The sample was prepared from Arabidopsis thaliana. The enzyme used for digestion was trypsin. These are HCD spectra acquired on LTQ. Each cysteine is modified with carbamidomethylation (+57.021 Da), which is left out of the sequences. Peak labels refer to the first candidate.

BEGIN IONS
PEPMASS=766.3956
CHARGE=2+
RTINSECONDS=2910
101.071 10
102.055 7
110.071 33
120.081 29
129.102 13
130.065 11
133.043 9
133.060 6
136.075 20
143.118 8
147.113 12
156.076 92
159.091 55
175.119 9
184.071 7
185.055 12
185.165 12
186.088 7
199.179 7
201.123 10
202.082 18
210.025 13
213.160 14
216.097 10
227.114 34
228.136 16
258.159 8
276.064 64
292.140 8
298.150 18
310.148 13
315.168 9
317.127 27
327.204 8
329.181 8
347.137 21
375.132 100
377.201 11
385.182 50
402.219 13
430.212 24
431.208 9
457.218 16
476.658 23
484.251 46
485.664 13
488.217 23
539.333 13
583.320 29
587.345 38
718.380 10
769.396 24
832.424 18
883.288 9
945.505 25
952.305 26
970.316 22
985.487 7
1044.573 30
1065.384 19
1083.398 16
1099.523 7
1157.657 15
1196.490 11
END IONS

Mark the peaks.
147.113 is y1 +K; 377.201 is y3 +TE; 718.380 is y6 +MPL; 832.424 is y7 +N; 945.505 is y8 +I; 1044.573 is y9 +V; 1157.657 is y10 +I; 276.064 is b2 +CD; 375.132 is b3 +V; 488.217 is b4 +I; 129.102 is y1-H2O; 133.043 is a1; 347.137 is a3; 327.204 is VIN internal; 102.055 is imm. E

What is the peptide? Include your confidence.
CDVIVINMPLTEK - 99%

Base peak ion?
m/z 375.132 corresponds to b3, i.e. the first 3 residues (CDV), charge 1+.

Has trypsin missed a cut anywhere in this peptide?
No missed cleavages.

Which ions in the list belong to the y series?
y1, y3, y6, y7, y8, y9 and y10.

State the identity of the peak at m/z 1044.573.
The ion y9 gives the peak at m/z 1044.573; it corresponds to the last 9 residues (VINMPLTEK), charge 1+.